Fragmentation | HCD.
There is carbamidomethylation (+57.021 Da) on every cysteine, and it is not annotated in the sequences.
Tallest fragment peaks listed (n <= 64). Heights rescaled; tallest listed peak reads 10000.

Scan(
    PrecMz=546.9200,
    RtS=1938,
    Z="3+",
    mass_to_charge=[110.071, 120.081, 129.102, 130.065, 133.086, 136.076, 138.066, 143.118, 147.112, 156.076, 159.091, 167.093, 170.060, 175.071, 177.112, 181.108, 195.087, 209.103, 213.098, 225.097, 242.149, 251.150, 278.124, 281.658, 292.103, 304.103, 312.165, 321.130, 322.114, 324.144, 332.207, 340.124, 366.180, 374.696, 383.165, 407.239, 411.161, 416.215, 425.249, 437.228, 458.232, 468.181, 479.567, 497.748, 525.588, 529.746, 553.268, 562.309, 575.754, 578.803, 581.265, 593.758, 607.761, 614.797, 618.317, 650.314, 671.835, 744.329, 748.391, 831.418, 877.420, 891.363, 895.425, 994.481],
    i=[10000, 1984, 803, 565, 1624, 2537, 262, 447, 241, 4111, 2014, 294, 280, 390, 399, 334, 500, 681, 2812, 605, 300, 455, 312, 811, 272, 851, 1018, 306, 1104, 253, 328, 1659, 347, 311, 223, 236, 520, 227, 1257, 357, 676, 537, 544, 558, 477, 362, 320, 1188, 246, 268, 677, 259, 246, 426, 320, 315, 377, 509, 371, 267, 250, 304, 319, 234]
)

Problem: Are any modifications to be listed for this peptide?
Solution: Yes, namely oxidation on M8.

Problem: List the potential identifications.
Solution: DSHAGLYM[+15.9949]WHLVGH
Reliability: 0.99
Runners-up: nothing close

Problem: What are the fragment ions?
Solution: 110.071 [Imm-H] | 136.076 [Imm-Y] | 138.066 [y1-H2O] | 156.076 [y1] | 159.091 [Imm-W] | 175.071 [a2] | 181.108 [internal HA-CO] | 195.087 [y2-H2O] | 209.103 [internal HA] | 213.098 [y2] | 225.097 [internal SH] | 242.149 [internal AGL] | 251.150 [internal HL] | 281.658 [y5 2+] | 312.165 [y3] | 322.114 [b3-H2O] | 324.144 [internal WH] | 340.124 [b3] | 374.696 [y6 2+] | 383.165 [a4] | 407.239 [y4-H2O] | 411.161 [b4] | 425.249 [y4] | 437.228 [internal WHL] | 468.181 [b5] | 479.567 [y12 3+] | 497.748 [y8-CH4SO 2+] | 525.588 [precursor-CH4SO 3+] | 529.746 [y8 2+] | 553.268 [a6] | 562.309 [y5] | 581.265 [b6] | 607.761 [b10 2+] | 614.797 [y10 2+] | 618.317 [y11-CH4SO 2+] | 650.314 [y11 2+] | 744.329 [b7] | 748.391 [y6] | 831.418 [y7-CH4SO] | 891.363 [b8] | 895.425 [y7] | 994.481 [y8-CH4SO]